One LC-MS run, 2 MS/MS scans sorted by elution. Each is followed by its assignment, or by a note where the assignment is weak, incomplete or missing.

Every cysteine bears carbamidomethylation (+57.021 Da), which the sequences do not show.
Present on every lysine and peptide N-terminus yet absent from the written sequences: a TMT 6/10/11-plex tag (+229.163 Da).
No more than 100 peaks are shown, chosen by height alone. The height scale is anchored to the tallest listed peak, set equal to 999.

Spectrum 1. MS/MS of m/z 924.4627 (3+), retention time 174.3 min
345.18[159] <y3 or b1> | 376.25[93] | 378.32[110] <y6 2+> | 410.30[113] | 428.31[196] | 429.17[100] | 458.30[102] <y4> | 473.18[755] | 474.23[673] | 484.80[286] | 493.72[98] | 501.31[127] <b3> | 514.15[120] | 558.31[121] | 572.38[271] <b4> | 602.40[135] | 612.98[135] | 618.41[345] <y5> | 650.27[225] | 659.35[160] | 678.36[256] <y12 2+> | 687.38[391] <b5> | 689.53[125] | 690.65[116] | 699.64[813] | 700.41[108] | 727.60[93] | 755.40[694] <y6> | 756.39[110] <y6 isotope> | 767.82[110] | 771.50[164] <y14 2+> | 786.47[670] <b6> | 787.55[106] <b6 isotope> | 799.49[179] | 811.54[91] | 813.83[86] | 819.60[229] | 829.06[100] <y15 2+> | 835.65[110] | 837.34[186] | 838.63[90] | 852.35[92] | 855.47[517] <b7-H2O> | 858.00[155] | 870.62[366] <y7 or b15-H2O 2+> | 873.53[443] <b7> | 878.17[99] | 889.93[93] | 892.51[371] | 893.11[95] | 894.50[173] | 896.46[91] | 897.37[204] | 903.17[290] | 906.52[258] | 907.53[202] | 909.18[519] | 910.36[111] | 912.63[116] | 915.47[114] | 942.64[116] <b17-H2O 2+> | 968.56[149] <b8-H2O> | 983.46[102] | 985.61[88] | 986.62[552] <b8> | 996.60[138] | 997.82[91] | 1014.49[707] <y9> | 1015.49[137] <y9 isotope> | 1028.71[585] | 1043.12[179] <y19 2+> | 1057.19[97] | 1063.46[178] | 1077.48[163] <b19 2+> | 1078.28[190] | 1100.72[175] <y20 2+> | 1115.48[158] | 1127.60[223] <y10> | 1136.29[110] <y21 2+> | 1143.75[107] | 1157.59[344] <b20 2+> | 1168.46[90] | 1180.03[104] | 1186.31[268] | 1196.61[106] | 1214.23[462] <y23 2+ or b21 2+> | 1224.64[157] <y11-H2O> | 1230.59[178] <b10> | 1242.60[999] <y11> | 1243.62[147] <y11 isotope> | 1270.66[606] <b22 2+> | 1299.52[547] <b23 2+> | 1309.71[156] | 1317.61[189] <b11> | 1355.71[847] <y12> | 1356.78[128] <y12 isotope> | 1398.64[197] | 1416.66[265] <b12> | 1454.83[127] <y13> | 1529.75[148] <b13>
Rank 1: DGVADVSIEDSVIS[Formyl]LSGDHCIIGR
Estimated confidence: high, 90%
Explained intensity: 53%; Backbone bonds with an ion: 18 of 23; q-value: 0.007; Residues the ladder does not order: D1-V3, S16-D18

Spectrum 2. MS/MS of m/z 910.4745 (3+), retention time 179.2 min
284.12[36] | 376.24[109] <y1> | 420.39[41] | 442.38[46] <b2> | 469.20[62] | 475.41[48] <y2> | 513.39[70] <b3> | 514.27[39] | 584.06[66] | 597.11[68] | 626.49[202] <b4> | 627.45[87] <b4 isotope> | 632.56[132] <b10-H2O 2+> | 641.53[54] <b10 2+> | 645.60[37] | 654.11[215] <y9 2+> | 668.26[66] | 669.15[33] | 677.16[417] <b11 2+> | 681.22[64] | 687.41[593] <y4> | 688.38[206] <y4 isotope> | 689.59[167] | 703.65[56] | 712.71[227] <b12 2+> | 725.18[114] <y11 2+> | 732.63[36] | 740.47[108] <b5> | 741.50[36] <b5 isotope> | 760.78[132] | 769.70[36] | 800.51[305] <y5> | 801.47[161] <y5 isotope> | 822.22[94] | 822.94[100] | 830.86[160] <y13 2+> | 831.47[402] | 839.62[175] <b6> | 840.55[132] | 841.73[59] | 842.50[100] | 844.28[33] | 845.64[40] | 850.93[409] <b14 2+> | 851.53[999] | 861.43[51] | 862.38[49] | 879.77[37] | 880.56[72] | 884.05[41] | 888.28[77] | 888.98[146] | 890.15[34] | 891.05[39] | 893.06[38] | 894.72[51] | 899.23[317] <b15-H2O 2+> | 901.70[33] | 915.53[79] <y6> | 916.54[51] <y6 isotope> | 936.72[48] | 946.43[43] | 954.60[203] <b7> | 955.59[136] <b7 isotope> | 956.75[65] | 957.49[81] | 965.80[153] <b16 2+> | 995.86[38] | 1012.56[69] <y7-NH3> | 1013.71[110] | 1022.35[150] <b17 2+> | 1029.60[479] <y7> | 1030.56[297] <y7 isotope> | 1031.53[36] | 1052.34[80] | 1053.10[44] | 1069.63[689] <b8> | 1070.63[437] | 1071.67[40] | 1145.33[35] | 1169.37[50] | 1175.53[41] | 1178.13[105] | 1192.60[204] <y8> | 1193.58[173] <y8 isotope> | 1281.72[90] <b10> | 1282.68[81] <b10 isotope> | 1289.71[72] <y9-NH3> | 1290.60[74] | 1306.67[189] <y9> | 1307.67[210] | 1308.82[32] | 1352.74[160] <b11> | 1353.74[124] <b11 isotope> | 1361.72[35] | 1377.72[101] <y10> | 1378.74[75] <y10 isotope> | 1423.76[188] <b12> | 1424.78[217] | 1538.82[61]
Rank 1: VIAINVDDPDAANYNDIN[Ammonia-loss]DVK
Estimated confidence: moderate, 75%

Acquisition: The origin of the sample is Homo sapiens. Conditions of this sample: run type: fraction series; strain: Jurkat; material: cells; health: T-cell acute lymphoblastic leukemia cell line; time: 4 hours; tmt channels: vehicle (DMSO) x3, ALV1 1 µM, ALV2 1 µM; fraction: 7. Protease used: trypsin. The spectra come from Orbitrap Fusion Lumos, and fragmentation was by CID. Low-resolution MS/MS; allow 0.5 m/z on fragment masses.